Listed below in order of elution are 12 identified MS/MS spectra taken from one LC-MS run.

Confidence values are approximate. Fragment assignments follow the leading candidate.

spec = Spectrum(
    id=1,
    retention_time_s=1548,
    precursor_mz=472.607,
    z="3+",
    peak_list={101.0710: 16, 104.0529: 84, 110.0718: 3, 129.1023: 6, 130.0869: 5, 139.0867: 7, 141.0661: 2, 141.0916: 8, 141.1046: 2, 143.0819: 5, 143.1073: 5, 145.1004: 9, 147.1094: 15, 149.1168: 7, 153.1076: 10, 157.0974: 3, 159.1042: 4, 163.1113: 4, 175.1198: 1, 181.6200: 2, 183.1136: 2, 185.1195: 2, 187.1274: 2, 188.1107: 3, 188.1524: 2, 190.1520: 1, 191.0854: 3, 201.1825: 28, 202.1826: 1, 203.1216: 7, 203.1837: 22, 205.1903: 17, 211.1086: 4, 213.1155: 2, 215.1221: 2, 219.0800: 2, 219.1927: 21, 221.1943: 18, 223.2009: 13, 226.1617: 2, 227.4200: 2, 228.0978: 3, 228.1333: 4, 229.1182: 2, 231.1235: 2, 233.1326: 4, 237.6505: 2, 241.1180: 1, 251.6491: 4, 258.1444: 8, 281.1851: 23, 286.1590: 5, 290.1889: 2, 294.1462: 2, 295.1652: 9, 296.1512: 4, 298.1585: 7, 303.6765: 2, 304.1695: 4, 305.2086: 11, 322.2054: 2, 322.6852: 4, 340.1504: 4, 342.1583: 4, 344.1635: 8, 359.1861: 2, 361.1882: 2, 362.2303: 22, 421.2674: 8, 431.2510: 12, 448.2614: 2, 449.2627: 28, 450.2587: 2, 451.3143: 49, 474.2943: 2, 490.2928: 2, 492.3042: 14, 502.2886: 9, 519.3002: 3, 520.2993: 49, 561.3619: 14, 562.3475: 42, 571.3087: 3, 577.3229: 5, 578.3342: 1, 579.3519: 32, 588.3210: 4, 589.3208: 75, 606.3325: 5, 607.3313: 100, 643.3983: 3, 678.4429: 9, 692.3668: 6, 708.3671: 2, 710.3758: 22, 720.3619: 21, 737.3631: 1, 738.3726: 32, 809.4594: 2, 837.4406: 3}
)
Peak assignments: Q immonium 101.0710 | M immonium 104.0529 | internal SM-CO 191.0854 | internal SM 219.0800 | y1(2+) 226.1617 | internal VQ 228.1333 | y2(2+) 290.1889 | cleaved tag 305.2086 | b1 362.2303 | a2 421.2674 | b2-H2O 431.2510 | b2 449.2627 | y1 451.3143 | a3 492.3042 | b3-H2O 502.2886 | b3 520.2993 | y2-H2O 561.3619 | y2-NH3 562.3475 | b4-H2O 589.3208 | b4 607.3313 | y3 678.4429 | a5 710.3758 | b5-H2O 720.3619 | b5 738.3726 | b6 837.4406
Peptide matches:
* [+304.2054]-GSASMVQK[+304.2054]	confident
Protein match: CXXC motif containing zinc binding protein (CZIB, A0A8C2NRE8) | Species: Capra hircus

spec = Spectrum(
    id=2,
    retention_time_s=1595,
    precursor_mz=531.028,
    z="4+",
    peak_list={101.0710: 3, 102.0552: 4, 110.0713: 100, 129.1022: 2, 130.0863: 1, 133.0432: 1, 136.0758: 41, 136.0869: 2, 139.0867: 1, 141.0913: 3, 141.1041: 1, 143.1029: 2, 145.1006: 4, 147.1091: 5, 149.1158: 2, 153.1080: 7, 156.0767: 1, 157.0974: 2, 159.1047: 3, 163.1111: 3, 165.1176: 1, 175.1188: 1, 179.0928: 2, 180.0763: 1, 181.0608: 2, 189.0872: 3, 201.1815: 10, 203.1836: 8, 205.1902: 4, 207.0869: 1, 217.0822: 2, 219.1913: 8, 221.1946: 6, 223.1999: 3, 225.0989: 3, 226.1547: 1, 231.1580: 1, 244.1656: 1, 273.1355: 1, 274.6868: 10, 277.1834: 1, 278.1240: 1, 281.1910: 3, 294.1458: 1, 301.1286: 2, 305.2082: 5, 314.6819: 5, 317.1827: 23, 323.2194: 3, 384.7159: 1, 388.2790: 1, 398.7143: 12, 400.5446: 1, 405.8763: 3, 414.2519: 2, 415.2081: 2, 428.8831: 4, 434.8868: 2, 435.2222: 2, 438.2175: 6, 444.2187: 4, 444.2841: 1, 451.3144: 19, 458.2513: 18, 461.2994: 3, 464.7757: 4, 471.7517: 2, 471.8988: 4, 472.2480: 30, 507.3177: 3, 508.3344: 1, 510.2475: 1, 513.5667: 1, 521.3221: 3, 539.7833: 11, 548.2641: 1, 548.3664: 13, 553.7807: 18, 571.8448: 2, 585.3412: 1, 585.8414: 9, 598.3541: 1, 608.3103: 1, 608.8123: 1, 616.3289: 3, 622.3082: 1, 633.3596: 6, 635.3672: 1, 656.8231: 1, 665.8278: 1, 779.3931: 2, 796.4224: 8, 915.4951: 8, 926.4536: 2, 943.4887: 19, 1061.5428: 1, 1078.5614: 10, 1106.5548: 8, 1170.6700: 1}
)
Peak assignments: E immonium 102.0552 | H immonium 110.0713 | Y immonium 136.0758 | internal SE-CO 189.0872 | internal HS-H2O 207.0869 | internal SE 217.0822 | internal HS 225.0989 | b1(2+) 231.1580 | internal YH-CO 273.1355 | y2(2+) 274.6868 | internal YH 301.1286 | b3(2+) 317.1827 | b4(2+) 398.7143 | b7(3+) 415.2081 | b8(3+) 444.2187 | y1 451.3144 | b5(2+) 472.2480 | y2 548.3664 | b6(2+) 553.7807 | b3-NH3 616.3289 | b7(2+) 622.3082 | b3 633.3596 | b8-H2O(2+) 656.8231 | b8(2+) 665.8278 | b4-NH3 779.3931 | b4 796.4224 | a5 915.4951 | b5-NH3 926.4536 | b5 943.4887 | a6 1078.5614 | b6 1106.5548
Peptide matches:
* [+304.2054]-RGDYFYHSENPK[+304.2054]	confident
Protein match: Transmembrane protein 43 (TMEM43, A0A8C2S8J4) | Species: Capra hircus

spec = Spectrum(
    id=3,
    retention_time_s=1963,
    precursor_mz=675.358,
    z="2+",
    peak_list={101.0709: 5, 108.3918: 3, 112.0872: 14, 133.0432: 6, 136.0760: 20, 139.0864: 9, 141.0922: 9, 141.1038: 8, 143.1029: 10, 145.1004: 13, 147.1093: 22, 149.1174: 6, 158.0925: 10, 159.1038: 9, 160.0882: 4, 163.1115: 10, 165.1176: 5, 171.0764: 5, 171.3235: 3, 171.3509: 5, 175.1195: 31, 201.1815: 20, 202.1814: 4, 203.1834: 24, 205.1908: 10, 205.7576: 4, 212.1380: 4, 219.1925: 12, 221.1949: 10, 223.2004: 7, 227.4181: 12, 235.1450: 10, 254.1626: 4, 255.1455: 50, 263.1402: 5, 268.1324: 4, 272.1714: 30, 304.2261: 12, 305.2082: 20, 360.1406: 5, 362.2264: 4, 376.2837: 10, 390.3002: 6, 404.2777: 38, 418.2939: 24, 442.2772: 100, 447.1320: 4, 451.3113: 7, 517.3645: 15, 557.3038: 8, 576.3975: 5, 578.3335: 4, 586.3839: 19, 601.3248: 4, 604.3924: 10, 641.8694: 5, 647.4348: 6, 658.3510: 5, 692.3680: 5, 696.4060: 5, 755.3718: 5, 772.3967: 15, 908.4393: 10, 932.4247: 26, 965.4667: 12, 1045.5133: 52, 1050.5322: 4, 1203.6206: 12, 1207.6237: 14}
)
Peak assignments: R-NH3 immonium 112.0872 | C(cam) immonium 133.0432 | y1-NH3 158.0925 | y1 175.1195 | y2-H2O 254.1626 | y2-NH3 255.1455 | y2 272.1714 | a1 390.3002 | b1 418.2939 | y4 442.2772 | y5 557.3038 | b2 578.3335 | y6 658.3510 | b3 692.3680 | y7-NH3 755.3718 | y7 772.3967 | b5 908.4393 | y8 932.4247 | b6 965.4667
Peptide matches:
* [+304.2054]-LC[+57.0215]NTDGLPR	confident

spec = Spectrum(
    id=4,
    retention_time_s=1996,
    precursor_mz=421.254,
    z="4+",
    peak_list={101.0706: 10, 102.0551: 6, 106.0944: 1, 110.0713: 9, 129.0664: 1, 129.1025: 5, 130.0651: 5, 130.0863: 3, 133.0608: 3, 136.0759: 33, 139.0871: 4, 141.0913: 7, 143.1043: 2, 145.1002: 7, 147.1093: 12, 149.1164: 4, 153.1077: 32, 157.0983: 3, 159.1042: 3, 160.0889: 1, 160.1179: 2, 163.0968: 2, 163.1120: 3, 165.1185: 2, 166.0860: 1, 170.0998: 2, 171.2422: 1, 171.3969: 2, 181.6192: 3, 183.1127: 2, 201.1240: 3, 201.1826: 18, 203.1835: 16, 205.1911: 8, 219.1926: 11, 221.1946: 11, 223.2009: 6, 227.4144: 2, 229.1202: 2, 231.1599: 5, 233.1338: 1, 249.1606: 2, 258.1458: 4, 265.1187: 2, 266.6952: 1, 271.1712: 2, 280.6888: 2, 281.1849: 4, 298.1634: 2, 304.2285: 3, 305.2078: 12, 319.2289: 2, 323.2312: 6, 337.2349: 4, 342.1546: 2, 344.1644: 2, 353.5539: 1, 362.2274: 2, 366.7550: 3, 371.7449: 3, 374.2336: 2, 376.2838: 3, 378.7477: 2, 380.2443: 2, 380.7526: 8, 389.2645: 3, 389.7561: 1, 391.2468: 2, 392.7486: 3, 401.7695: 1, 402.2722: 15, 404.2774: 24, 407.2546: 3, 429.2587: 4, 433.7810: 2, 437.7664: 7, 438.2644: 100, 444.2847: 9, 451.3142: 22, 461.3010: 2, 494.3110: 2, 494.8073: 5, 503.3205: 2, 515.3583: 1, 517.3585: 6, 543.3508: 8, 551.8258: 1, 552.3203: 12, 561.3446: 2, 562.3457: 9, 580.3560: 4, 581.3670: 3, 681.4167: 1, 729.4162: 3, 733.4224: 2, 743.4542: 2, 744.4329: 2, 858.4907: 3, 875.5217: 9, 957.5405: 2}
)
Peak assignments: Q immonium 101.0706 | b1(2+) 231.1599 | b3(2+) 337.2349 | b4-H2O(2+) 371.7449 | b4(2+) 380.7526 | b5-H2O(2+) 429.2587 | b5(2+) 438.2644 | y1 451.3142 | b6(2+) 494.8073 | b2-NH3 543.3508 | b7(2+) 552.3203 | y2-NH3 562.3457 | b5-NH3 858.4907 | b5 875.5217
Peptide matches:
* [+304.2054]-RVLSDLDQK[+304.2054]	confident
Protein match: Tyrosine-protein phosphatase non-receptor type 23 (PTPN23, A0A452E193) | Species: Capra hircus

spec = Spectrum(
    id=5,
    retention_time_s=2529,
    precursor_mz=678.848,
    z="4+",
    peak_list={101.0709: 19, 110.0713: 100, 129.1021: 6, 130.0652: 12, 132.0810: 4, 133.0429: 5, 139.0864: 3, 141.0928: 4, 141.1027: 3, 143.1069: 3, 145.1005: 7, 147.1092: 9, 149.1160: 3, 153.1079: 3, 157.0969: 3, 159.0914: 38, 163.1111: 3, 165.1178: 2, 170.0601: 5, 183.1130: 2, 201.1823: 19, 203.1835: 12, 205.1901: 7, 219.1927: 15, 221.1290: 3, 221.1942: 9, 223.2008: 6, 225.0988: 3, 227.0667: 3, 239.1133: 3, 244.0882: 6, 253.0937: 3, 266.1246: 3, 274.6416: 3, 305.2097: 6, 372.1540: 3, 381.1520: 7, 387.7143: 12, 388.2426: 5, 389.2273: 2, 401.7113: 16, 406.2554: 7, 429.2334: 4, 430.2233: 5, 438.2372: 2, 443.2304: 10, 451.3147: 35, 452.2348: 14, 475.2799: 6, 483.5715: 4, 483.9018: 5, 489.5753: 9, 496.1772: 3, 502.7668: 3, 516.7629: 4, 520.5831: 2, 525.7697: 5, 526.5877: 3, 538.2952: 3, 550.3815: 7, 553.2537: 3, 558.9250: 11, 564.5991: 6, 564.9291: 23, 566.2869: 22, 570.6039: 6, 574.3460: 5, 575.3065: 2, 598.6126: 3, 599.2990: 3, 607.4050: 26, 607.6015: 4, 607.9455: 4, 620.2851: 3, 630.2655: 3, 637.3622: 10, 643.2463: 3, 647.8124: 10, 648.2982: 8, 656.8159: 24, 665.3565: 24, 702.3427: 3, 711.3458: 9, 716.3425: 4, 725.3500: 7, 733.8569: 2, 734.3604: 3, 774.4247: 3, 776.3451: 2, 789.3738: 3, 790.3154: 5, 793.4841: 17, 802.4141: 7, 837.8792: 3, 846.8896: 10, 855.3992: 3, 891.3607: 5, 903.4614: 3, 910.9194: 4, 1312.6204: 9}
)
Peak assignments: Q immonium 101.0709 | H immonium 110.0713 | internal GV-CO 129.1021 | C(cam) immonium 133.0429 | internal GV 157.0969 | W immonium 159.0914 | internal DH-CO 225.0988 | internal HT 239.1133 | internal DH 253.0937 | internal HQ 266.1246 | cleaved tag 305.2097 | internal DHQ 381.1520 | b4(2+) 401.7113 | b1 406.2554 | b5-H2O(2+) 443.2304 | y1 451.3147 | b5(2+) 452.2348 | b9(3+) 483.9018 | internal DHQD 496.1772 | b6-H2O(2+) 516.7629 | b6(2+) 525.7697 | b10(3+) 526.5877 | a2 538.2952 | y2 550.3815 | b11(3+) 564.9291 | b2 566.2869 | b7(2+) 599.2990 | y3 607.4050 | a3 637.3622 | b8-H2O(2+) 647.8124 | b8(2+) 656.8159 | b3 665.3565 | b9-H2O(2+) 716.3425 | b9(2+) 725.3500 | a4 774.4247 | b10(2+) 789.3738 | y4 793.4841 | b4 802.4141 | b11-H2O(2+) 837.8792 | b11(2+) 846.8896 | b5 903.4614 | b12(2+) 910.9194 | b8 1312.6204
Peptide matches:
* [+304.2054]-TC[+57.0215]VHTFFDHQDQVWGVK[+304.2054]	confident
Protein match: Superkiller complex protein 8 (SKIC8, A0A452G9Z7) | Species: Capra hircus

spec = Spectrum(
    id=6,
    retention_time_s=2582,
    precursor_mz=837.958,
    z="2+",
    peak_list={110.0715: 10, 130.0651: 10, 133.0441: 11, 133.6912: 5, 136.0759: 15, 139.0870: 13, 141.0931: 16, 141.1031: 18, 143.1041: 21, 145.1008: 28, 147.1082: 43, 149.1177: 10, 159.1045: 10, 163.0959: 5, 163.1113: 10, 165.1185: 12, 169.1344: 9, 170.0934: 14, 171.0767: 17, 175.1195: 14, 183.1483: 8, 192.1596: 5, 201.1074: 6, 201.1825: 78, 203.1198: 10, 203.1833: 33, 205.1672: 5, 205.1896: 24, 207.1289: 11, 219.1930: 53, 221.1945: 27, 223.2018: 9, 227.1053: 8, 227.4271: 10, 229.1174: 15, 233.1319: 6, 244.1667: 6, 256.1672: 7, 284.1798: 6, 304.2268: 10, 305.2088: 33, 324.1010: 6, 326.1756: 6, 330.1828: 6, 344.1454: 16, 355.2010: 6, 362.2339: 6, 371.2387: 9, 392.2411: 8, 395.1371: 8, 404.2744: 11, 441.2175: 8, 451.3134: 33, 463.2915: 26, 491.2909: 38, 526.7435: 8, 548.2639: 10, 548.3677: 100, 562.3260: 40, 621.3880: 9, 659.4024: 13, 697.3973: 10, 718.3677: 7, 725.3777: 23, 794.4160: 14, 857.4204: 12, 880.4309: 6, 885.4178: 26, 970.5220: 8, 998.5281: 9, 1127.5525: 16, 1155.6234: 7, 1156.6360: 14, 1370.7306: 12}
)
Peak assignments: Y immonium 136.0759 | cleaved tag 305.2088 | internal AYC[+57.0215] 395.1371 | y1 451.3134 | a1 463.2915 | b1 491.2909 | y2 548.3677 | b2 562.3260 | y3-H2O 659.4024 | a3 697.3973 | a4 857.4204 | b4 885.4178 | b6 1127.5525
Peptide matches:
* [+304.2054]-WAYC[+57.0215]LEPK[+304.2054]	probable

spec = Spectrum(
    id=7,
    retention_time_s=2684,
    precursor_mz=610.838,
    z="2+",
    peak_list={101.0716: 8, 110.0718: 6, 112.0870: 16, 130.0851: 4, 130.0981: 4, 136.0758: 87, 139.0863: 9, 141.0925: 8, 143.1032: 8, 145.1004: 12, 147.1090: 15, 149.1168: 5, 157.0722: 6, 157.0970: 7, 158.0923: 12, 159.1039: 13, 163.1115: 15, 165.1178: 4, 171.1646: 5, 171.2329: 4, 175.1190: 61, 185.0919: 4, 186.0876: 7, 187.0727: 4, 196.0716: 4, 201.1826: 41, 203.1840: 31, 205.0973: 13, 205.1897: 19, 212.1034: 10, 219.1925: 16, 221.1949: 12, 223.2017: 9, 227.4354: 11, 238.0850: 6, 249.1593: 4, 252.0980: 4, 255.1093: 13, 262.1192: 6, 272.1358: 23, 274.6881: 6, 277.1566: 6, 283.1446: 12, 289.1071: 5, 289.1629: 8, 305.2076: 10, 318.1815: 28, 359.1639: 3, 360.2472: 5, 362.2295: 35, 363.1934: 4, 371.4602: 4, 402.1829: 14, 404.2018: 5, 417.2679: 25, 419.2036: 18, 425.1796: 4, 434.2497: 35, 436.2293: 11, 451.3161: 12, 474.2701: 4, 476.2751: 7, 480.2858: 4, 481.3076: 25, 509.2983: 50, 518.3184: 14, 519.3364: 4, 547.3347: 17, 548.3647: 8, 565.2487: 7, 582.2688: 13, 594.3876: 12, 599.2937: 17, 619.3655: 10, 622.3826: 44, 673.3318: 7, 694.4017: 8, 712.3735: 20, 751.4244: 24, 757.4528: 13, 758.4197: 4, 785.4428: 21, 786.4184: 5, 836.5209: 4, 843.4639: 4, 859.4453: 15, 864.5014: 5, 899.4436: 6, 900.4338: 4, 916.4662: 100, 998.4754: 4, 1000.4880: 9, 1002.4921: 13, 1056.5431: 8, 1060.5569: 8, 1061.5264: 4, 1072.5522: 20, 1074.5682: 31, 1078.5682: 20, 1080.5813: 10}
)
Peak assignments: R-NH3 immonium 112.0870 | Y immonium 136.0758 | y1-NH3 158.0923 | y1 175.1190 | y2-NH3 272.1358 | y2 289.1629 | b1 362.2295 | y3-NH3 419.2036 | internal YFN 425.1796 | y3 436.2293 | a2 481.3076 | b2 509.2983 | y4-NH3 582.2688 | a3 594.3876 | y4 599.2937 | b3 622.3826 | y5 712.3735 | a4 757.4528 | b4 785.4428 | y6 859.4453
Peptide matches:
* [+304.2054]-GFLYFNR	confident
Protein match: Cleavage and polyadenylation specificity factor subunit 1 (CPSF1, A0A452EST8) | Species: Capra hircus

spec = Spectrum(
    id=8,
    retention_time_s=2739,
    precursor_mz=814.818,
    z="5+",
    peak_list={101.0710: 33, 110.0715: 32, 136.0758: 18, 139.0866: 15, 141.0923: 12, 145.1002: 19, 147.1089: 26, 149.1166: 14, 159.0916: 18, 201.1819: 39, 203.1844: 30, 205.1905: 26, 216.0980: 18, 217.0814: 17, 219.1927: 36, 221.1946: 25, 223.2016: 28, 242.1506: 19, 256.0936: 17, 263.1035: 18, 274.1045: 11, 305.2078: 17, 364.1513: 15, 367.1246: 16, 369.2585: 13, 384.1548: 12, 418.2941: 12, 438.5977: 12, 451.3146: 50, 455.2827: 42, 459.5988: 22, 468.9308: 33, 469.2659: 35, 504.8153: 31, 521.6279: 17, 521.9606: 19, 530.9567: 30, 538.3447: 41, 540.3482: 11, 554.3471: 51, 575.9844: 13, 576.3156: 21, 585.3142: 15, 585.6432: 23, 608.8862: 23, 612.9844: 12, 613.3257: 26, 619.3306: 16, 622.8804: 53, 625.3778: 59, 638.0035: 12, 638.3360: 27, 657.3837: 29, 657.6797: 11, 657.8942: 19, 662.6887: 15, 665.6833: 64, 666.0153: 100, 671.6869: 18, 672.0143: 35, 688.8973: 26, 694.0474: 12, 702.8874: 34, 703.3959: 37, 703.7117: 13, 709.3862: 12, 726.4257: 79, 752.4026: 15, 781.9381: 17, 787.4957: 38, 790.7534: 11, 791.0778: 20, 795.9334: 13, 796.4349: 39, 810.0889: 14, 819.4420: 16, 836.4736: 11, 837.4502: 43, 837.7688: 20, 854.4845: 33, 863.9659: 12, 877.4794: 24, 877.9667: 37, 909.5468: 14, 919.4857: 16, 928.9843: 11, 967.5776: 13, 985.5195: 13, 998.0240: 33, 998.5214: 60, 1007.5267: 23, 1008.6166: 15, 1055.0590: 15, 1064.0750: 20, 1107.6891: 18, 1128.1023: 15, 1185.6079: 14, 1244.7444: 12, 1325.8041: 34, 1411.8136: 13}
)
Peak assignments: Q immonium 101.0710 | H immonium 110.0715 | Y immonium 136.0758 | W immonium 159.0916 | b1(2+) 369.2585 | y1 451.3146 | b3(2+) 455.2827 | b7(3+) 468.9308 | b7(3+)+i 469.2659 | b4(2+) 504.8153 | b8(3+) 530.9567 | y2 538.3447 | b5(2+) 554.3471 | b9(3+) 585.3142 | b9(3+)+i 585.6432 | b6(2+) 622.8804 | y3 625.3778 | b11(3+) 638.0035 | b11(3+)+i 638.3360 | b12(3+) 671.6869 | b7(2+) 702.8874 | b13(3+) 709.3862 | y4 726.4257 | b8(2+) 795.9334 | y5-H2O 836.4736 | y5-NH3 837.4502 | y5 854.4845 | b9(2+) 877.4794 | b3 909.5468 | b10-NH3(2+) 919.4857 | y6 967.5776 | b12-H2O(2+) 998.0240 | b12-NH3(2+) 998.5214 | b4 1008.6166 | b13-NH3(2+) 1055.0590 | b5 1107.6891 | b6 1244.7444
Peptide matches:
* [+304.2054]-K[+304.2054]GDVVHC[+57.0215]WYTGTLQDGTVFDTNIQTSSK[+304.2054]	probable

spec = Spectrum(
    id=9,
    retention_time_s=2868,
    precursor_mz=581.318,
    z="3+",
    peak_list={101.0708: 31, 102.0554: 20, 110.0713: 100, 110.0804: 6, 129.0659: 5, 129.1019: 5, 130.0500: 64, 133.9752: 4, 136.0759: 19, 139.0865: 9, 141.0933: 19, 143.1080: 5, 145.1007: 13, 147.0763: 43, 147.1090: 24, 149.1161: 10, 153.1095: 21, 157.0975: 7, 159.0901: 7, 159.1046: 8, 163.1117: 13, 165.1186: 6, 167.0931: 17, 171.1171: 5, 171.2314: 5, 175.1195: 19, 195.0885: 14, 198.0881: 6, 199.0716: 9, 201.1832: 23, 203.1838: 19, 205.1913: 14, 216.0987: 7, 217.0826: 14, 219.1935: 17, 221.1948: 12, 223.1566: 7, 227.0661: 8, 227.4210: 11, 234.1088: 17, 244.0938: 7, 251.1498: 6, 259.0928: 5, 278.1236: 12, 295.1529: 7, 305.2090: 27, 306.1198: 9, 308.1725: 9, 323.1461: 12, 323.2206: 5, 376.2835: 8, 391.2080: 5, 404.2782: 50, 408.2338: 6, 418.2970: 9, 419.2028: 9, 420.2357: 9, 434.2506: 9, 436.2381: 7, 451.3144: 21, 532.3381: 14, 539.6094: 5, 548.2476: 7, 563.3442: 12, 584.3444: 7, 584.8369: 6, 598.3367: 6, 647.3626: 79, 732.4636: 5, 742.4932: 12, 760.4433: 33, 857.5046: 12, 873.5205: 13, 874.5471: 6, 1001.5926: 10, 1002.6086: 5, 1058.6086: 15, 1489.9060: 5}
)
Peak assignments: Q immonium 101.0708 | E immonium 102.0554 | H immonium 110.0713 | y1-H2O 129.0659 | y1-NH3 130.0500 | y1 147.0763 | internal GH-CO 167.0931 | internal GH 195.0885 | y2-H2O 216.0987 | y2-NH3 217.0826 | y2 234.1088 | internal QD 244.0938 | internal HL 251.1498 | cleaved tag 305.2090 | internal GHL 308.1725 | internal QGH 323.1461 | a1 376.2835 | b1 404.2782 | b2 532.3381 | b8(2+) 598.3367 | b3 647.3626 | b4 760.4433 | b5 873.5205 | b6 1001.5926 | b7 1058.6086
Peptide matches:
* [+304.2054]-VQDLIQGHLEASQ	confident
Protein match: Gem-associated protein 6 (GEMIN6, A0A8C2PKI0) | Species: Capra hircus

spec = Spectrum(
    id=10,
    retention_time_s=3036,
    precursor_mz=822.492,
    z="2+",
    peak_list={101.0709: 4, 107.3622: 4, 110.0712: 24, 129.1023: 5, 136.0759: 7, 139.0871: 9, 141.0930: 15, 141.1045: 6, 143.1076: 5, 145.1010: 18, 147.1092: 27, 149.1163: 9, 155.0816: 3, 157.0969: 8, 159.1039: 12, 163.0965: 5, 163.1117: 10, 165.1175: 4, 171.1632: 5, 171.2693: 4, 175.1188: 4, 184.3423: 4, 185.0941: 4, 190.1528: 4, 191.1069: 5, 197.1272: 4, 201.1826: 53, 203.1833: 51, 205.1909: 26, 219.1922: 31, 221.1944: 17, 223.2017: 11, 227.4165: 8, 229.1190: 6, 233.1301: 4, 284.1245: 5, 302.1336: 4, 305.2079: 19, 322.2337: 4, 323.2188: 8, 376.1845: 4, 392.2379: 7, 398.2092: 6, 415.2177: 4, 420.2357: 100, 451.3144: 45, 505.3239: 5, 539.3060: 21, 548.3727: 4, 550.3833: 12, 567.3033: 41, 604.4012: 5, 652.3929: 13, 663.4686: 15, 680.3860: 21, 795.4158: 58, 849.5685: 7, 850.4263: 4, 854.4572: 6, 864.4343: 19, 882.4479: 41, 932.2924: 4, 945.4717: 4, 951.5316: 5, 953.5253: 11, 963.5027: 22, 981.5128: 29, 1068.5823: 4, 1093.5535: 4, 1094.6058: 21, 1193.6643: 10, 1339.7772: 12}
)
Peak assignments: internal ID 229.1190 | internal DSV-H2O 284.1245 | internal DSV 302.1336 | internal FID 376.1845 | a1 392.2379 | internal IDSV 415.2177 | b1 420.2357 | y1 451.3144 | a2 539.3060 | y2 550.3833 | b2 567.3033 | a3 652.3929 | y3 663.4686 | b3 680.3860 | b4 795.4158 | y5 849.5685 | b5-H2O 864.4343 | b5 882.4479 | a6 953.5253 | b6-H2O 963.5027 | b6 981.5128 | b7 1094.6058 | b8 1193.6643
Peptide matches:
* [+304.2054]-DFIDSVLVK[+304.2054]	confident

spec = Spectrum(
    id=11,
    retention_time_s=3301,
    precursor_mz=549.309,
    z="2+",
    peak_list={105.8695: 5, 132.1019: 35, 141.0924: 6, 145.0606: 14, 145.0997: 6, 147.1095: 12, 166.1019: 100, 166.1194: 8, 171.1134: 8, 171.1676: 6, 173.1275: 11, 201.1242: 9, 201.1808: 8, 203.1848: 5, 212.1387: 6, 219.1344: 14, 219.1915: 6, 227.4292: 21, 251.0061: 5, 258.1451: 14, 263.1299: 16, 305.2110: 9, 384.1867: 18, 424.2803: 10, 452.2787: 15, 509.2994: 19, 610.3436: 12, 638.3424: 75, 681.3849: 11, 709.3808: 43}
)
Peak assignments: y1 132.1019 | internal GS 145.0606 | internal LG 171.1134 | y2-H2O 201.1242 | y2 219.1344 | y3-H2O 258.1451 | cleaved tag 305.2110 | a1 424.2803 | b1 452.2787 | b2 509.2994 | a3 610.3436 | b3 638.3424 | a4 681.3849 | b4 709.3808
Peptide matches:
* [+304.2054]-FGEALGSL	confident
Protein match: Phosphatidylserine decarboxylase proenzyme, mitochondrial (PISD, A0A452FFM3) | Species: Capra hircus

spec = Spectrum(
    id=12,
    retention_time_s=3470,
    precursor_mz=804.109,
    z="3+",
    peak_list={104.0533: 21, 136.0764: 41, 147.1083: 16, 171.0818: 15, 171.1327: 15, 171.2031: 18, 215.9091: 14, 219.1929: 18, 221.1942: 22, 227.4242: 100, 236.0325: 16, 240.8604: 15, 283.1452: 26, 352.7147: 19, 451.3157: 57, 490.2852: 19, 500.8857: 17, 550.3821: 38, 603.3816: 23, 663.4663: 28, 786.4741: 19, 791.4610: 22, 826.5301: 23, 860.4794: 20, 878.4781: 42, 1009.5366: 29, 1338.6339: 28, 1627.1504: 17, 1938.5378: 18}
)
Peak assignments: M immonium 104.0533 | Y immonium 136.0764 | y1 451.3157 | b2 490.2852 | y2 550.3821 | b3 603.3816 | y3 663.4663 | b5 791.4610 | y4 826.5301 | b6-H2O 860.4794 | b6 878.4781 | b7 1009.5366 | b10 1338.6339
Peptide matches:
* [+304.2054]-GQLTSSMVDDVFYIVK[+304.2054]	confident

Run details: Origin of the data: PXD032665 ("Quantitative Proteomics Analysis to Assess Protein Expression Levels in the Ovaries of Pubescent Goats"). The sample was obtained from Capra hircus. Sample conditions: strain: Anhui white goat; material: ovary; itraq mix: prepubertal and pubertal ovaries. The protease here was trypsin. The instrument was Q Exactive HF.